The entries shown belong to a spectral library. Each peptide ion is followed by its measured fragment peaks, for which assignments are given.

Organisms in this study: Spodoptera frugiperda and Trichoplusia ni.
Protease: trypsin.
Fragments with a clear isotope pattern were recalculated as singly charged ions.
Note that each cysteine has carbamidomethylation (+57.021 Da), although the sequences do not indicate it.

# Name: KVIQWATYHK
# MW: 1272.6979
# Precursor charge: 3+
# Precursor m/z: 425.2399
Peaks
120.08[7%]
128.06[6%]
129.10[47%] y1-H2O
129.11[6%]
130.07[30%]
130.09[8%] y1-NH3
136.08[20%] immonium Y
147.11[34%] y1
159.08[10%]
159.09[100%] immonium W
175.09[8%]
175.12[29%]
197.16[7%]
201.12[13%]
211.14[10%] b2-NH3
226.12[9%]
229.00[12%]
248.90[8%]
271.03[9%]
278.15[10%]
284.17[44%] y2
289.04[9%]
326.15[11%]
354.18[11%]
358.28[12%]
402.18[15%] int TYH
416.05[9%]
447.23[13%] y3
469.31[10%] b4
482.31[15%]
548.28[39%] y4
607.31[11%]
619.32[36%] y5
736.36[11%]
740.48[12%]
Posterior probability: 0.99